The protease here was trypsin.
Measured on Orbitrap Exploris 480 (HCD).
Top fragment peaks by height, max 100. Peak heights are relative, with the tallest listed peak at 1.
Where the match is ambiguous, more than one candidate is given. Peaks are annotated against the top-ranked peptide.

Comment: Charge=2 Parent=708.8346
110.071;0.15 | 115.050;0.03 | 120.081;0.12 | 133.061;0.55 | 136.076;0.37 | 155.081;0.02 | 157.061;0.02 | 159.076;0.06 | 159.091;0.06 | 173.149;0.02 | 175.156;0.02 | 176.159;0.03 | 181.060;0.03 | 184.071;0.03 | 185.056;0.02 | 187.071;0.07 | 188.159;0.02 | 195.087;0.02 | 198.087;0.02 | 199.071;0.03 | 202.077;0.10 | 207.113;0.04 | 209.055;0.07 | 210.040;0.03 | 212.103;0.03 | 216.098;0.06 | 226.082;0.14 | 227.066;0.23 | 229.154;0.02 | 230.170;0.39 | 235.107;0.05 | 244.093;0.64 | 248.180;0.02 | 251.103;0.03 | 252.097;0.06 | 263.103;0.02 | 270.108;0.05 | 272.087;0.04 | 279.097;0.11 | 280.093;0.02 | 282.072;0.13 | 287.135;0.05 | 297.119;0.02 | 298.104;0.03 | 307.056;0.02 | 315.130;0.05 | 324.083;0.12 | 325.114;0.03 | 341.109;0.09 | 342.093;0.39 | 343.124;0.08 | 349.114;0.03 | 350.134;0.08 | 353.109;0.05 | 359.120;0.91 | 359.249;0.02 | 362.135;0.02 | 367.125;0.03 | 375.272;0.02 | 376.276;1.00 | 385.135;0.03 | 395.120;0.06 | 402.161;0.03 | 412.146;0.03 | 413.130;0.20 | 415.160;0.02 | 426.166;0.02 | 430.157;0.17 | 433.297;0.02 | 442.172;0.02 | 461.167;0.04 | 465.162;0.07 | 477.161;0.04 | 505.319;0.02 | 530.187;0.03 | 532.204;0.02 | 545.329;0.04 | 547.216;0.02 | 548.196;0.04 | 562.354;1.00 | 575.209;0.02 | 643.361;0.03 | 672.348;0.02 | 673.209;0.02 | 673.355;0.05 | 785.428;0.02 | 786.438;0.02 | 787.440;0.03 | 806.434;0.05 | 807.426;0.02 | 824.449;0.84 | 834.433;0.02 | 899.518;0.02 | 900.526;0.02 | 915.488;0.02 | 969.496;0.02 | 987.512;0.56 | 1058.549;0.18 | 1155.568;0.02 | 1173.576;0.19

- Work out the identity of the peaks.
  - 376.276: y(1)
- 562.354: y(2)
- 824.449: y(4)
- 987.512: y(5)
- 1058.549: y(6)
- 1173.576: y(7)
- 244.093: b(2)
- 359.120: b(3)
- 430.157: b(4)
- 359.249: y(1)-NH3
- 545.329: y(2)-NH3
- 806.434: y(4)-H2O
- 807.426: y(4)-NH3
- 969.496: y(5)-H2O
- 1155.568: y(7)-H2O
- 226.082: b(2)-H2O
- 227.066: b(2)-NH3
- 341.109: b(3)-H2O
- 342.093: b(3)-NH3
- 412.146: b(4)-H2O
- 413.130: b(4)-NH3
- 575.209: b(5)-H2O
- 216.098: a(2)
- 402.161: a(4)
- 159.076: internal DA-CO
- 187.071: internal DA
- 207.113: internal AY-CO
- 235.107: internal AY
- 251.103: internal YD-CO
- 263.103: internal DF
- 279.097: internal YD
- 315.130: internal QDA
- 350.134: internal DAY
- 426.166: internal YDF
- 465.162: internal DAYD
- 120.081: imm F
- 136.076: imm Y
- 159.091: imm W
- 230.170: cleaved tag

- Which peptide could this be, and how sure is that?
  DQDAYDFWK[+229.1629]
Certainty: 99%
Close rivals: -

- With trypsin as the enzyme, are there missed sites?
  No site was missed.